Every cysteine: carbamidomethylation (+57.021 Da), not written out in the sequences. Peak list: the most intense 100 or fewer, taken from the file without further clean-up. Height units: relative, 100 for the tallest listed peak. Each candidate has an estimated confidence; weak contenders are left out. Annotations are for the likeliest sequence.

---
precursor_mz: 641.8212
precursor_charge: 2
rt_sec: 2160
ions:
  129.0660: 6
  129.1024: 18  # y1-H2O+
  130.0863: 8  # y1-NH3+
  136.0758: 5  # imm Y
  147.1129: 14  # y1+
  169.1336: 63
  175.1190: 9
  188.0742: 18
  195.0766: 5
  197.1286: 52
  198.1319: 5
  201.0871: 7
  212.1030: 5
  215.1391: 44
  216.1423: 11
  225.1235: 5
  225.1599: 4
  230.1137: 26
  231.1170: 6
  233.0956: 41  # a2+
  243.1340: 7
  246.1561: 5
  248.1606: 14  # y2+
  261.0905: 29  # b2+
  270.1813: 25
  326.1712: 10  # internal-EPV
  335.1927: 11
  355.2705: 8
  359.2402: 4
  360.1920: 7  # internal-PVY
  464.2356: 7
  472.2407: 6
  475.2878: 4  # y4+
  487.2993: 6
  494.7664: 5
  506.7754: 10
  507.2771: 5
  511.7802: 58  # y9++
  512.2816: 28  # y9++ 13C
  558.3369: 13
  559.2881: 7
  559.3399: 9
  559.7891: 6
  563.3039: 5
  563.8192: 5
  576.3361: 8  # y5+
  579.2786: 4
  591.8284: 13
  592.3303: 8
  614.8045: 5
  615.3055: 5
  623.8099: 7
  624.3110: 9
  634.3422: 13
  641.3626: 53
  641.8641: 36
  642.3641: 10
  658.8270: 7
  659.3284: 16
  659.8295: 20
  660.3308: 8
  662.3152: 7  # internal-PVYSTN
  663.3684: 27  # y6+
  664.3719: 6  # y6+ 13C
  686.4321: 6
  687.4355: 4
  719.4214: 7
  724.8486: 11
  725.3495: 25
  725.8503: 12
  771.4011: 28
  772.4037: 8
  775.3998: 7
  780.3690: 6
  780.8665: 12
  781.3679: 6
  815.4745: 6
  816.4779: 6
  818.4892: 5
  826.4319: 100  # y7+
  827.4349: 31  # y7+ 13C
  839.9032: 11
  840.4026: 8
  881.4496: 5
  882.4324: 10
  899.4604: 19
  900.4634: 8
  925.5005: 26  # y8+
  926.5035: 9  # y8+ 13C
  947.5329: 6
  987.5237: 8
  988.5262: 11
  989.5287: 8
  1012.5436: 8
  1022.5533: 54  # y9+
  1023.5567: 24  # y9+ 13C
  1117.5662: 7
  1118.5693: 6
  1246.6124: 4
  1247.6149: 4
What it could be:
1. MEPVYSTNITK (confidence 99%)
Modified residues: none; Molecular formula: C56H91N13O19S; Precursor mass error: +0.3 ppm; Bond coverage: 8 of 10; Source protein: Sulfur carrier protein FdhD (fdhD, A0AA86AQS4); Species: Sulfurospirillum multivorans; Order not fixed by the main ion series: M1-E2, N8-I9
Probable second peptide in the scan: VGLIQHAVESTK/2 at m/z 641.36, with 270.18 -> b3+; 335.19 -> y3+; 464.24 -> y4+; 563.30 -> y5+; 634.34 -> y6+; 719.42 -> b7+; 771.40 -> y7+; 818.49 -> b8+; 899.46 -> y8+; 947.53 -> b9+; 1012.54 -> y9+

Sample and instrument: The study's record names Sulfurospirillum multivorans and Sulfurospirillum cavolei NBRC 109482. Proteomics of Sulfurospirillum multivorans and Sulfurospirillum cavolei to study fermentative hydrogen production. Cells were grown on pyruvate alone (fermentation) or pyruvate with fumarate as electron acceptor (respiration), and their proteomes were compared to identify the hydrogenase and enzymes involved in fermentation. The sample: material: cells; extract: crude extract, short SDS gel cleanup. Proteolysis was carried out with trypsin. Instrument: Orbitrap Fusion; fragmentation: HCD.